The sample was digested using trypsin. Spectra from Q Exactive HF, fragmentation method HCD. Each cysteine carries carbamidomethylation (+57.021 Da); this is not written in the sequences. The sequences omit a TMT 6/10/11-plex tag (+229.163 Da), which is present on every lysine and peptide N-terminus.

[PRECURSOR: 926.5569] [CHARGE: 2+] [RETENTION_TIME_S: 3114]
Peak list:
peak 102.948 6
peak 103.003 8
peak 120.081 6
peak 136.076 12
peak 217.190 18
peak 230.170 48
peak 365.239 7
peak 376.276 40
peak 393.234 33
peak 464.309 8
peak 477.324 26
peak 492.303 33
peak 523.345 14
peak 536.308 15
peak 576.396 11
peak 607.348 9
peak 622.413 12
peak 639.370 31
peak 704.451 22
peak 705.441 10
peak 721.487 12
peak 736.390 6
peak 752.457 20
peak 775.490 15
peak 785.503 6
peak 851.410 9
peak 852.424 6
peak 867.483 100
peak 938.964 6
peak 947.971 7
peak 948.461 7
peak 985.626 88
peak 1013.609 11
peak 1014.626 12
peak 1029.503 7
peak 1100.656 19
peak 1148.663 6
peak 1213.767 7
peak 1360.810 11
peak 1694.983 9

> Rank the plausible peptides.
- YVFLDPLAGAVTK (0.99)

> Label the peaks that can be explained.
| m/z | ion |
|---|---|
| 120.081 | F immonium |
| 136.076 | Y immonium |
| 230.170 | cleaved tag |
| 365.239 | a1 |
| 376.276 | y1 |
| 393.234 | b1 |
| 464.309 | a2 |
| 477.324 | y2 |
| 492.303 | b2 |
| 576.396 | y3 |
| 639.370 | b3 |
| 704.451 | y5 |
| 752.457 | b4 |
| 775.490 | y6 |
| 867.483 | b5 |
| 985.626 | y8 |
| 1100.656 | y9 |
| 1148.663 | b8 |
| 1360.810 | y11 |

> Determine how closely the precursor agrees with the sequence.
The calculated value is m/z 926.5529, and the resulting error is +4.4 ppm.

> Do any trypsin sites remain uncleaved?
No site was missed.